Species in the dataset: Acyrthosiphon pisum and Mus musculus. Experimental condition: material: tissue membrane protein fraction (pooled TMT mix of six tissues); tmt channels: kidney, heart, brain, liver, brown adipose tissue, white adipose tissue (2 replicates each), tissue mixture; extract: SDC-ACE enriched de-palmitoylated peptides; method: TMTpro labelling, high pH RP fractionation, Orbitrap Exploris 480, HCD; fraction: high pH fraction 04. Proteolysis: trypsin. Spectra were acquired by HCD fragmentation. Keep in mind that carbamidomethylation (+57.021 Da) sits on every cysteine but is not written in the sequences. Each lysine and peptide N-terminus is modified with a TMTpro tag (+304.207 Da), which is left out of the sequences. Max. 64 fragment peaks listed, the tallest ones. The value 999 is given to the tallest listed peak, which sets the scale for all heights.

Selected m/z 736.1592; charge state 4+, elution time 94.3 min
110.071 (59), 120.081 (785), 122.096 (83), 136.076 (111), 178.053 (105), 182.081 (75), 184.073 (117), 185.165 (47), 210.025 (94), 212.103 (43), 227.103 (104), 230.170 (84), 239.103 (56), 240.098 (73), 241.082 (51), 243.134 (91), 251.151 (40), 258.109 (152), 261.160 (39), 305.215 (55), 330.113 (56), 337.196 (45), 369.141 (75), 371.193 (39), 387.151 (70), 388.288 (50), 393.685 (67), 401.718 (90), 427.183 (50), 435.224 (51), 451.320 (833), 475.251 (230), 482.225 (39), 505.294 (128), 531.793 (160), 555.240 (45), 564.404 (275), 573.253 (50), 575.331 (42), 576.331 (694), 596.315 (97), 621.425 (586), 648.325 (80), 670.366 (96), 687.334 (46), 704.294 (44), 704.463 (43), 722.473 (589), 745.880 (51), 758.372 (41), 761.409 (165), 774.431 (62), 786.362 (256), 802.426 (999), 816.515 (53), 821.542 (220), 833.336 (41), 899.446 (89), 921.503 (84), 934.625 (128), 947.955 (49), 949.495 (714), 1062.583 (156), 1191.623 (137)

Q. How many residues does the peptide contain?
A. It contains 21 residues.

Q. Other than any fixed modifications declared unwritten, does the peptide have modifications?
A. Nope.

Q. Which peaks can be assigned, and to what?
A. 451.32: y1; 564.40: y2; 621.43: y3; 722.47: y4; 821.54: y5; 934.63: y6; 505.29: b2; 576.33: b3; 802.43: b5; 949.50: b6; 1062.58: b7; 1191.62: b8; 704.46: y4-H2O; 774.43: a5; 921.50: a6; 227.10: int(PE); 240.10: int(EQ-H2O); 243.13: int(IE); 258.11: int(EQ); 261.16: int(FI); 369.14: int(EQE-H2O); 371.19: int(QEI); 387.15: int(EQE); 427.18: int(EAPE); 120.08: imm(F); 305.22: cleaved tag

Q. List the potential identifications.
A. AEAPEFIEMSVEQEILVTGIK
Reliability: 0.99

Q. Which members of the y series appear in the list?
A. y1, y2, y3, y4, y5 and y6.

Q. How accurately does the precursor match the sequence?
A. From the calculated m/z, 736.1577, an error of +2.1 ppm follows.